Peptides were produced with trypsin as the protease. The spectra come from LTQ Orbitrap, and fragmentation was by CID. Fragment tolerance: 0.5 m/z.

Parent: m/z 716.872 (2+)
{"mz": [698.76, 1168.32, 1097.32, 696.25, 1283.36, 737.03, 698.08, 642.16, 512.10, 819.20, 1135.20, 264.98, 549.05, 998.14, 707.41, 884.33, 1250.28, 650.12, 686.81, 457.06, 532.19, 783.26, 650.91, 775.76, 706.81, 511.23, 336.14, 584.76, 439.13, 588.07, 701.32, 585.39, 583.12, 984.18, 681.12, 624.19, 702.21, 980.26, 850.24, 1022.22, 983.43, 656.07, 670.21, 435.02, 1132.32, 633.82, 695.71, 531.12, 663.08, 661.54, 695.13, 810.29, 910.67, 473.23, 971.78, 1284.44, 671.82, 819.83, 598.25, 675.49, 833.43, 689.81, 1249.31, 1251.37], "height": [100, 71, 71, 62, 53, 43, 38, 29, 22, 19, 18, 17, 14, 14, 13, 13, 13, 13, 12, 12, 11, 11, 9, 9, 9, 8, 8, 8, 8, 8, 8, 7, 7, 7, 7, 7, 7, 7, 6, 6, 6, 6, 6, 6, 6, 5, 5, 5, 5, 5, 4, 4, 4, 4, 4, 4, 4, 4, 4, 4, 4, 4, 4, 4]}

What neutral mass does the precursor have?
Result 1431.729 Da; calc: (m/z − 1.00728) × 2.

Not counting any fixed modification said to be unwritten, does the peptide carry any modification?
Negative.

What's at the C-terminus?
M = methionine.

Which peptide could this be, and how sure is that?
{"ILALGDISTNVADM": 0.99}

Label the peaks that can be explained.
264.98 [y2] | 336.14 [y3] | 435.02 [y4] | 531.12 [y5-H2O] | 549.05 [y5] | 583.12 [b6] | 650.12 [y6] | 696.25 [b7] | 707.41 [precursor-H2O++] | 737.03 [y7] | 783.26 [b8] | 850.24 [y8] | 884.33 [b9] | 980.26 [b10-H2O] | 998.14 [b10] | 1022.22 [y10] | 1097.32 [b11] | 1135.20 [y11] | 1168.32 [b12] | 1283.36 [b13] | 1284.44 [b13 isotope]

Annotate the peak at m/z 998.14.
Assignment for m/z 998.14: b10, i.e. the first 10 residues (ILALGDISTN), charge 1+.

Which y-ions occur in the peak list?
y2, y3, y4, y5, y6, y7, y8, y10 and y11.

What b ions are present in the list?
b6, b7, b8, b9, b10, b11, b12 and b13.